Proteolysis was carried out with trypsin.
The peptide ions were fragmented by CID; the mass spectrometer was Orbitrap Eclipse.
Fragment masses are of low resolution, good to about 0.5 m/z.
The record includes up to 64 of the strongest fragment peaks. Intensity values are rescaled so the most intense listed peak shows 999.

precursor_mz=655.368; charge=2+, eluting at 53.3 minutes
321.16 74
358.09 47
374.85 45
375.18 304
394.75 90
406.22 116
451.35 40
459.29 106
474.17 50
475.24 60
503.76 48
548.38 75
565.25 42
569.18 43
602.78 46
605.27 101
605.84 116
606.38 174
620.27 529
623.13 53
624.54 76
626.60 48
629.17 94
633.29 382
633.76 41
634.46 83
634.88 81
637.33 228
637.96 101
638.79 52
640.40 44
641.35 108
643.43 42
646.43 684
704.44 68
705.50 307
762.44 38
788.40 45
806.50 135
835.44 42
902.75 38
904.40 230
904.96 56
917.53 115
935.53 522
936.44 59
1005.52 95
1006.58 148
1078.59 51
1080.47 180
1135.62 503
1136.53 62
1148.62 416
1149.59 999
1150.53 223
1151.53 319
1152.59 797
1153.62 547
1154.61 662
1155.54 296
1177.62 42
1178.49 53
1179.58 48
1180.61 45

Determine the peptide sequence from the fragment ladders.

The neutral mass is 1308.721 Da for the 2+ precursor at m/z 655.368.

y series, read from the C-terminus, beginning at water plus a proton (19.018):
y? 375.18: +356.16 = an open gap
y? 605.27: +230.09 = a gap, perhaps D + D, or E + T, or M + V
y? 704.44: +99.17 = V
y? 904.40: +199.96 = a gap, perhaps A + E, or L/I + S, or T + V
What remains between the final y ion and the whole peptide (MH+)? 405.33 = T with the terminal +304.21

b series, reading in from the N-terminus, initial value a proton (1.007):
b1 406.22: +405.21 = T with the terminal +304.21
b3 606.38: +200.16 = a gap, perhaps A + E, or L/I + S, or T + V
b4 705.50: +99.12 = V
b5 806.50: +101.00 = T
b6 935.53: +129.03 = E
b7 1006.58: +71.05 = A
b8 1135.62: +129.04 = E
Final b -> MH+ less water: 156.10 = R

Putting the steps together: [TMTpro]-T{200.16}VTEAER. This is not a full sequence.

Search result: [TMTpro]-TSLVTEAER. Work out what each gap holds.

The gap of 200.16 is SL, calculated 200.116.
Total: 1308.721 Da calculated, 1308.721 Da from the precursor.

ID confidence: 99%
Ion assignments:
ion	m/z
y3	375.18
y5	605.27
y6	704.44
y8	904.40
b1	406.22
b3	606.38
b4	705.50
b5	806.50
b6	935.53
b7	1006.58
b8	1135.62
y3-NH3	358.09
b2-H2O	475.24
b5-H2O	788.40
b6-H2O	917.53
p-H2O++	646.43
b6 isotope	936.44
b8 isotope	1136.53